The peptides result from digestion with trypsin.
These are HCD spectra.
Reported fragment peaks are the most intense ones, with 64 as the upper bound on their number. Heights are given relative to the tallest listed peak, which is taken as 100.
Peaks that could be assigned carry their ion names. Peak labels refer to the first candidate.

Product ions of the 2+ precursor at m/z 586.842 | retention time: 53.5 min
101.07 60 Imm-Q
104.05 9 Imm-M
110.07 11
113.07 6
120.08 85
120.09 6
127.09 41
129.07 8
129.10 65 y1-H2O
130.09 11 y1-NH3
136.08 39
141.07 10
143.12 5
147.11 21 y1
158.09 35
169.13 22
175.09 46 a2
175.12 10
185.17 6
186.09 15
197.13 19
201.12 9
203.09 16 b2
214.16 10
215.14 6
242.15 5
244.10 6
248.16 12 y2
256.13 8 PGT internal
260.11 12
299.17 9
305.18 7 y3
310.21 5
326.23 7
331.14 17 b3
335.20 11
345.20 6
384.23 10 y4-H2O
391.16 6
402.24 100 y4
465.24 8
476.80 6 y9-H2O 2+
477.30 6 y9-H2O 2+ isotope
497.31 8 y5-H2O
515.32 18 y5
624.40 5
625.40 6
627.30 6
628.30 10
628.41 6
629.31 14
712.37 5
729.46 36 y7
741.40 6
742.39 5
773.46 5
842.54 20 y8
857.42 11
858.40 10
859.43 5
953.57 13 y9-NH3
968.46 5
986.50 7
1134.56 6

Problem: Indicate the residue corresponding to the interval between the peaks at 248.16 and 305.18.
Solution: The separation is 57.02, consistent with glycine (G) at residue mass 57.02.

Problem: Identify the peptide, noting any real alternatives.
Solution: AMQLTLLPGTK (confident)

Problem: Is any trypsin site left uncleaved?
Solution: None present.

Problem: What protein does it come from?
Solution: Protein adenylyltransferase SelO, mitochondrial (FMP40, Q08968), residues 196 to 206.

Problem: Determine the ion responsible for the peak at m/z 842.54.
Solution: m/z 842.54 is assigned as y8, that is, the last 8 residues (LTLLPGTK), charge 1+.